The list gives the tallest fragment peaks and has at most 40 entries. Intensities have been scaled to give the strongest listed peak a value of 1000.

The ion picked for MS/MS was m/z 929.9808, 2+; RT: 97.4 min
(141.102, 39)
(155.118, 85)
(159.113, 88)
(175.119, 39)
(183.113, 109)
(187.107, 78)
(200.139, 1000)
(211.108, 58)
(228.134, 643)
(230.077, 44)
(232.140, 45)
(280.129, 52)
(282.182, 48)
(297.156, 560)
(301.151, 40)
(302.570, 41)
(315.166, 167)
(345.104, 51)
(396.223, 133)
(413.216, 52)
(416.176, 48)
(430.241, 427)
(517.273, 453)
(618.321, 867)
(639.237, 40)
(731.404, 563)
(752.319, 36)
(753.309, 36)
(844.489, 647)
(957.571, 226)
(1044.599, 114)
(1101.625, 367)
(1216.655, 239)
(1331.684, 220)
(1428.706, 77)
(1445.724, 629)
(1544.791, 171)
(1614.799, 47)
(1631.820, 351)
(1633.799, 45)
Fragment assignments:
175.12  y1 +R
232.14  y2 +G
430.24  y4 +PT
517.27  y5 +S
618.32  y6 +T
731.40  y7 +I
844.49  y8 +L
957.57  y9 +I
1044.60  y10 +S
1101.63  y11 +G
1216.66  y12 +D
1331.68  y13 +D
1445.72  y14 +N
1544.79  y15 +V
1631.82  y16 +S
228.13  b2 +NI
315.17  b3 +S
413.22  y4-NH3
1428.71  y14-NH3
1614.80  y16-NH3
211.11  b2-NH3
297.16  b3-H2O
396.22  b4-H2O
200.14  a2
159.11  internal SV-CO
187.11  internal SV
230.08  internal ND
301.15  internal SVN
345.10  internal NDD
416.18  internal SVND
Ranked matches: {"NISVNDDGSILITSPTGR": "confident, 99%"}
Modifications: none
Theoretical neutral mass: 1857.9432 Da
Bond coverage: 15 of 17
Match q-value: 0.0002
Residues the ladder does not order: N1-I2, P15-T16

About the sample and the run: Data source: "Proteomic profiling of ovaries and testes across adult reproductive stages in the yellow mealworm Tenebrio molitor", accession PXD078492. The sample originates from Tenebrio molitor. Gonad proteins digested to peptides; EASY-nLC 1200 with C18 trap and 15 cm analytical column, 120-min gradient, Q Exactive HF, data-dependent acquisition. Sample conditions: material: ovary; time: 1 days post-eclosion. The digesting enzyme was trypsin. Note that the data were acquired on Q Exactive HF with HCD fragmentation.